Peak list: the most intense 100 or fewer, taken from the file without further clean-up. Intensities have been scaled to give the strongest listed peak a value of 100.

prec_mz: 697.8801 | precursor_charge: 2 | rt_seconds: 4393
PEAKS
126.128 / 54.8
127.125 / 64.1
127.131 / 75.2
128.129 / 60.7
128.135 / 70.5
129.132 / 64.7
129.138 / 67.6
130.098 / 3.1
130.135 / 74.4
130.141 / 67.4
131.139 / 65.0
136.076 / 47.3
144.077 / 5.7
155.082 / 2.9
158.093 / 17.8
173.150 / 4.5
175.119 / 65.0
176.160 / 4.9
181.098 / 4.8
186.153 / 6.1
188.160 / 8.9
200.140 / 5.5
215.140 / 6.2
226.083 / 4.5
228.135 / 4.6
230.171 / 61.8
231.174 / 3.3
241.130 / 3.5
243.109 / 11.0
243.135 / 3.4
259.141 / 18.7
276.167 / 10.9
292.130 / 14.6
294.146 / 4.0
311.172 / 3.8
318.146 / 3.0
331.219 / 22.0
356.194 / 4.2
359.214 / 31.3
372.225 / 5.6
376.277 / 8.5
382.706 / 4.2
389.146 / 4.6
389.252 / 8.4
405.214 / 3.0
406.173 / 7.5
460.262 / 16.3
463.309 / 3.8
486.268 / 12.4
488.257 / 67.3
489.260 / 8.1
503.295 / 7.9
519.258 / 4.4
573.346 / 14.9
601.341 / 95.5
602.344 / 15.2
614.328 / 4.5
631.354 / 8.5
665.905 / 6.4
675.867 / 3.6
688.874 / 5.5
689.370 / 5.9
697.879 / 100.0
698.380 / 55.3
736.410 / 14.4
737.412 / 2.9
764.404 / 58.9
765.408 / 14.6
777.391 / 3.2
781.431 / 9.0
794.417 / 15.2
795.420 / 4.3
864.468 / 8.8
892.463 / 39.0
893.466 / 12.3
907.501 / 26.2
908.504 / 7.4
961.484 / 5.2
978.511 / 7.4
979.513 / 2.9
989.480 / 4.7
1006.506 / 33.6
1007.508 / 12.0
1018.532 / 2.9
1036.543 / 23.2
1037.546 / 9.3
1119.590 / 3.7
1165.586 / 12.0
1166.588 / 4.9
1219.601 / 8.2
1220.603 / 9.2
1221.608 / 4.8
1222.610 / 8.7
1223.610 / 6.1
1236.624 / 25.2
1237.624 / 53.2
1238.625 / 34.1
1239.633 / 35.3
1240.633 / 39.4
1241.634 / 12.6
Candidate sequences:
#1 (tmt)-EELYQNLTR, 0.99
Theoretical neutral mass: 1393.7404 Da; Mass error: +3.7 ppm; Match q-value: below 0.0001; Source protein: Spectrin alpha chain, non-erythrocytic 1 (Sptan1, P16546); Species: Mus musculus; Residues the ladder does not order: none
Ions assigned:
ion	m/z
y1 +R	175.119
y2 +T	276.167
y3 +L	389.252
y4 +N	503.295
y5 +Q	631.354
y6 +Y	794.417
y7 +L	907.501
y8 +E	1036.543
b1 +(tmt)-E	359.214
b2 +E	488.257
b3 +L	601.341
b4 +Y	764.404
b5 +Q	892.463
b6 +N	1006.506
b7 +L	1119.590
y1-NH3	158.093
y2-NH3	259.141
y3-NH3	372.225
y4-NH3	486.268
y5-NH3	614.328
y6-NH3	777.391
y8-H2O	1018.532
b6-NH3	989.480
a1	331.219
a2	460.262
a3	573.346
a4	736.410
a5	864.468
a6	978.511
precursor-H2O²⁺	688.874
precursor-NH3²⁺	689.370
precursor²⁺	697.879
int(NL-CO)	200.140
int(LT)	215.140
int(NL)	228.135
int(QN)	243.109
int(EL)	243.135
int(YQ)	292.130
int(QNL)	356.194
int(LYQ)	405.214
int(YQN)	406.173
int(LYQN)	519.258
imm(Y)	136.076
intact tag	230.171
reporter	126.128
reporter	127.125
reporter	127.131
reporter	128.129
reporter	128.135
reporter	129.132
reporter	129.138
reporter	130.135
reporter	130.141
reporter	131.139
intact tag iso1	231.174
b2 iso1	489.260
b3 iso1	602.344
precursor²⁺ iso1	698.380
a4 iso1	737.412
b4 iso1	765.408
y6 iso1	795.420
b5 iso1	893.466
y7 iso1	908.504
a6 iso1	979.513
b6 iso1	1007.508
y8 iso1	1037.546

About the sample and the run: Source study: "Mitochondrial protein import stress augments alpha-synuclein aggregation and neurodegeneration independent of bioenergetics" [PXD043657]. Material from Mus musculus was analysed. The sample: material: spinal cord, Triton X-100 insoluble fraction; extract: 0.5% Triton X-100 insoluble fraction. The proteins were cleaved with trypsin. Which instrument? Orbitrap Fusion Lumos.